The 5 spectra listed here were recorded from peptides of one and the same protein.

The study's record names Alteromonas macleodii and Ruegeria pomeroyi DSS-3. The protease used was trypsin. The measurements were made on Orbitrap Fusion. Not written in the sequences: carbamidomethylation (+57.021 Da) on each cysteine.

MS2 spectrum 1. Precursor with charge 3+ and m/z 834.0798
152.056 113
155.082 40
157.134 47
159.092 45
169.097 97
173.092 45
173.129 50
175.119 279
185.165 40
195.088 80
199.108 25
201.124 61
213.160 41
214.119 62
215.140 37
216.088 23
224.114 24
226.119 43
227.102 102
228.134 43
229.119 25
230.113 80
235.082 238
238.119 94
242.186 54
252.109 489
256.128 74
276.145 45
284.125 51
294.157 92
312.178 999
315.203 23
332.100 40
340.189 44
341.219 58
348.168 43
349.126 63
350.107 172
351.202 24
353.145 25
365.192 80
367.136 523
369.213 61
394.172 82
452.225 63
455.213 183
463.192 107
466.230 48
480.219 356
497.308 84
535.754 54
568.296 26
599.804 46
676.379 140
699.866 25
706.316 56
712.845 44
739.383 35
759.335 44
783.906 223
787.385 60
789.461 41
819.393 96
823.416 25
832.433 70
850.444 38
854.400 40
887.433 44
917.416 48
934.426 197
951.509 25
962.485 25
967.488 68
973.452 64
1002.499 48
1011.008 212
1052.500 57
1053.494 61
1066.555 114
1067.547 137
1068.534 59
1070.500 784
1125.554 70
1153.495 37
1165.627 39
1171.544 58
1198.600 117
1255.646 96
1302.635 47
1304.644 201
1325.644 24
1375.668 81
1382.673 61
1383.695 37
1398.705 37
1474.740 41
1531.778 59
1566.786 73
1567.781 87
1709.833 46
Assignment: NHDLPEIDPASLKPGENVFDHR
ID confidence: 99%
Assigned peaks:
155.082	internal PG
169.097	internal PA
173.129	internal SL-CO
175.119	y1
199.108	internal PE-CO
201.124	internal SL
214.119	internal NV
224.114	a2
227.102	internal PE
229.119	internal DL
235.082	b2-NH3
238.119	internal PAS-H2O
242.186	internal LK
252.109	b2
256.128	internal PAS
284.125	internal DPA
312.178	y2
340.189	internal LPE
349.126	b3-H2O
350.107	b3-NH3
367.136	b3
369.213	internal PASL
452.225	a4
455.213	internal DLPE
463.192	b4-NH3
480.219	b4
497.308	internal PASLK
535.754	y9²⁺
599.804	y10²⁺
699.866	y12²⁺
706.316	b6
783.906	y14²⁺
787.385	y6
819.393	b7
934.426	b8
962.485	y17²⁺
973.452	y8
1002.499	y18-NH3²⁺
1011.008	y18²⁺
1052.500	y9-H2O
1067.547	y19²⁺
1070.500	y9
1171.544	b11-H2O
1198.600	y10
1302.635	b12
1398.705	y12
1567.781	b15-NH3

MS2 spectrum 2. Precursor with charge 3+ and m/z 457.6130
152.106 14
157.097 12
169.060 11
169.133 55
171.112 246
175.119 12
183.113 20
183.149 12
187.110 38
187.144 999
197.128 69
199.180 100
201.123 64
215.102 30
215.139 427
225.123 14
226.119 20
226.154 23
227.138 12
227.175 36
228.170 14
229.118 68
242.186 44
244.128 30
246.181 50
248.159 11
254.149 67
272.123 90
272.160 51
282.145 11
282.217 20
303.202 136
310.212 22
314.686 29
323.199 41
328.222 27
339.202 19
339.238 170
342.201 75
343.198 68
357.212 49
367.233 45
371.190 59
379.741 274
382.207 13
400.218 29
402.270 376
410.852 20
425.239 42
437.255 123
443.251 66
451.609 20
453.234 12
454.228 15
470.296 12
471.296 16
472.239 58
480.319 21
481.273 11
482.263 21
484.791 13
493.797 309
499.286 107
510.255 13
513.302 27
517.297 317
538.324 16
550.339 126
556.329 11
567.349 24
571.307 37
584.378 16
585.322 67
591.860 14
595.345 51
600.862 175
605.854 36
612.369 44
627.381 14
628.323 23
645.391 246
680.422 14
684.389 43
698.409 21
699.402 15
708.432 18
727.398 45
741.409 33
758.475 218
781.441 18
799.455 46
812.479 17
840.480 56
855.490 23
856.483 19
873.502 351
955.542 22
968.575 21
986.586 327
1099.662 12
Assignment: GLTLLDLKDVGVK
ID confidence: 99%
Assigned peaks:
152.106	y3²⁺
157.097	internal VG
171.112	b2
187.144	internal LT-CO
197.128	internal LT-H2O
199.180	internal LL-CO
201.123	internal LD-CO
215.102	internal DV
215.139	internal LT
227.175	internal LL
228.170	y2-H2O
229.118	internal LD
242.186	internal LK
244.128	internal KD
246.181	y2
254.149	b3-H2O
272.123	internal DVG
272.160	b3
303.202	y3
310.212	internal LTL-H2O
314.686	y6-NH3²⁺
323.199	y6²⁺
328.222	internal LTL
342.201	internal LLD
343.198	internal KDV
357.212	internal DLK
367.233	b4-H2O
371.190	internal DVGV
379.741	y7²⁺
400.218	internal KDVG
402.270	y4
437.255	y8²⁺
443.251	internal TLLD
451.609	precursor-H2O³⁺
470.296	internal LDLK
472.239	internal DLKD
480.319	b5-H2O
484.791	y9-H2O²⁺
493.797	y9²⁺
499.286	y5-H2O
517.297	y5
550.339	y10²⁺
591.860	y11-H2O²⁺
595.345	b6-H2O
600.862	y11²⁺
627.381	y6-H2O
645.391	y6
708.432	b7-H2O
758.475	y7
855.490	y8-H2O
856.483	y8-NH3
873.502	y8
968.575	y9-H2O
986.586	y9
1099.662	y10

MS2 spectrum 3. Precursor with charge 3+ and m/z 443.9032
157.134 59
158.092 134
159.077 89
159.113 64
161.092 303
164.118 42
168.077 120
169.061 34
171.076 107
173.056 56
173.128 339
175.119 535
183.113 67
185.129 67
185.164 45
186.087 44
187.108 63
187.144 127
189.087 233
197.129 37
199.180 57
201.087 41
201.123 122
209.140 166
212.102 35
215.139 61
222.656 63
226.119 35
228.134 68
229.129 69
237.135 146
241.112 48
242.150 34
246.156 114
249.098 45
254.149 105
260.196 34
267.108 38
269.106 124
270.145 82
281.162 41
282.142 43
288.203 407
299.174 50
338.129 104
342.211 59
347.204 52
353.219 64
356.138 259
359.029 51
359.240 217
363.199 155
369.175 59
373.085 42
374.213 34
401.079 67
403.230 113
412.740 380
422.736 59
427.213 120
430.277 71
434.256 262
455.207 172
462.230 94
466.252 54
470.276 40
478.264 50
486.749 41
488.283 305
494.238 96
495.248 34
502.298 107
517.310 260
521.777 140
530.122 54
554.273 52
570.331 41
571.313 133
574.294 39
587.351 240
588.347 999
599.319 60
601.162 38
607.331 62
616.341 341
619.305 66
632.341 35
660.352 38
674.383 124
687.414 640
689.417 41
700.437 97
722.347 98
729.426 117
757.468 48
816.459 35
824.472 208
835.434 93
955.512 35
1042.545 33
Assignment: STVSMHVASALAR
ID confidence: 99%
Assigned peaks:
157.134	internal AL-CO
158.092	y1-NH3
159.077	internal AS
159.113	internal VS-CO
161.092	a2
171.076	b2-H2O
173.128	internal TV-CO
175.119	y1
183.113	internal TV-H2O
185.129	internal AL
187.108	internal VS
189.087	b2
201.123	internal TV
209.140	internal HV-CO
229.129	y2-NH3
237.135	internal HV
241.112	internal MH-CO
246.156	y2
269.106	internal MH
270.145	b3-H2O
338.129	internal SMH-H2O
342.211	y3-NH3
356.138	internal SMH
359.240	y3
412.740	y8²⁺
430.277	y4
455.207	internal VSMH
478.264	y9²⁺
517.310	y5
521.777	y10²⁺
570.331	y6-H2O
571.313	y11²⁺
588.347	y6
687.414	y7
824.472	y8
955.512	y9
1042.545	y10

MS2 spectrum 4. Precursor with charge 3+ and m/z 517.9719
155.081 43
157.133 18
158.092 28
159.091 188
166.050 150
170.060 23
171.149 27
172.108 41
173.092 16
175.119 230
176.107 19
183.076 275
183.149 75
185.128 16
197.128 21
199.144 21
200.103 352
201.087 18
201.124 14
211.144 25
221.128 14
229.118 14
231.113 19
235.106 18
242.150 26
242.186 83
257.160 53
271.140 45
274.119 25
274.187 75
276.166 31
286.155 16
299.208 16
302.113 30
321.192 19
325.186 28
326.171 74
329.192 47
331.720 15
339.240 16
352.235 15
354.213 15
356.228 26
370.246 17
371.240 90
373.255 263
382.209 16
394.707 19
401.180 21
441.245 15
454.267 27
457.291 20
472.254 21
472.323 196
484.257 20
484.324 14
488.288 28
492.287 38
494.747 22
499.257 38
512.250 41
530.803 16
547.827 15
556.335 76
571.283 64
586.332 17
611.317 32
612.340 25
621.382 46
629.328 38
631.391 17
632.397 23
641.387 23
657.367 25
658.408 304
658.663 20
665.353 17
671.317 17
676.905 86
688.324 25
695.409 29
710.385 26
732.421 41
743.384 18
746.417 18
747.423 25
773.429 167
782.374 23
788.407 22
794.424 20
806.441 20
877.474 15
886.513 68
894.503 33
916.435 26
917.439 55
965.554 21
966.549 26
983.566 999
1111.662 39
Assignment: AQAGLKPIDWVVVR
ID confidence: 99%
Assigned peaks:
158.092	y1-NH3
159.091	imm. W
171.149	internal VV-CO
172.108	a2
175.119	y1
183.076	b2-NH3
183.149	internal PI-CO
199.144	internal VV
200.103	b2
201.124	internal ID-CO
211.144	internal PI
229.118	internal ID
242.150	internal AGL
242.186	internal LK
257.160	y2-NH3
271.140	b3
274.119	internal DW-CO
274.187	y2
276.166	b6-H2O²⁺
286.155	internal WV
299.208	internal GLK
302.113	internal DW
321.192	y5-NH3²⁺
325.186	b7-NH3²⁺
326.171	internal PID
339.240	internal LKP
356.228	y3-NH3
370.246	internal AGLK
373.255	y3
401.180	internal DWV
441.245	b5
454.267	internal KPID
472.323	y4
492.287	y8²⁺
512.250	internal PIDW
556.335	y9²⁺
611.317	internal PIDWV
641.387	y11²⁺
658.408	y5
676.905	y12²⁺
710.385	internal PIDWVV
732.421	y13-NH3²⁺
773.429	y6
877.474	b9-NH3
886.513	y7
894.503	b9
965.554	y8-H2O
966.549	y8-H2O 13C
983.566	y8
1111.662	y9
Apparently also in the isolation window: GRELDPNWLAEMAEKPGR, charge 4, m/z 518.01; its peaks: y3 329.192, y4 457.291, b5 571.283, y5 586.332, y6 657.367, b7 782.374, y7 788.407

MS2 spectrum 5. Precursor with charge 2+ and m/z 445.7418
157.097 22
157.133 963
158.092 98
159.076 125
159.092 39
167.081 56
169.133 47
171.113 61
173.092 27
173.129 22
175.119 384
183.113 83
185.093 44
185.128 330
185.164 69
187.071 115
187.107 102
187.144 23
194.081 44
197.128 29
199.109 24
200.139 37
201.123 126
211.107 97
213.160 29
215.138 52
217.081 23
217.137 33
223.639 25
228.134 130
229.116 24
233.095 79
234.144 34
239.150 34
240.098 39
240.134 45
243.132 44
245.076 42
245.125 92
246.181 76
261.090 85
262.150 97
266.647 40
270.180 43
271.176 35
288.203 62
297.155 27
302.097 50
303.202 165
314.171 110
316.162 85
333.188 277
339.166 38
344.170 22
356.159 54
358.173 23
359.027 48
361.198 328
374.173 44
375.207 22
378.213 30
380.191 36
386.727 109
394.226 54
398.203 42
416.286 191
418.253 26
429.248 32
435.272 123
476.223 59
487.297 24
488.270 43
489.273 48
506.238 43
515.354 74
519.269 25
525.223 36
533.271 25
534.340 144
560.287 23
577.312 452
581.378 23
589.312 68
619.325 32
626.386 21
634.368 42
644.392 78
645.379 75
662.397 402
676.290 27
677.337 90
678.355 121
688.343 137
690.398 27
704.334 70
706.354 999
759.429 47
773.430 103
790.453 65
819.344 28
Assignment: AIEMLASR
ID confidence: 99%
Assigned peaks:
157.133	a2
158.092	y1-NH3
159.076	internal AS
175.119	y1
185.128	b2
215.138	internal IE-CO
223.639	y4²⁺
233.095	internal EM-CO
243.132	internal IE
245.125	y2-NH3
261.090	internal EM
262.150	y2
314.171	b3
316.162	y3-NH3
333.188	y3
374.173	internal IEM
429.248	y4-NH3
560.287	y5-NH3
577.312	y5
688.343	y6-H2O
706.354	y6
Apparently also in the isolation window: QKGTYDEVLGVK, charge 3, m/z 446.24; its peaks: y2 246.181, y3 303.202, y4 416.286, y5 515.354, y6 644.392, y7 759.429

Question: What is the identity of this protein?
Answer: ATPase MipZ (SPO0689, Q5LVL1, Ruegeria pomeroyi).

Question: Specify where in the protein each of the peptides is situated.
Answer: STVSMHVASALAR (17-29), NHDLPEIDPASLKPGENVFDHR (69-90), AQAGLKPIDWVVVR (169-182), AIEMLASR (199-206), GLTLLDLKDVGVK (228-240).

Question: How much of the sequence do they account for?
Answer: covered=70; length=269 residues; coverage=26%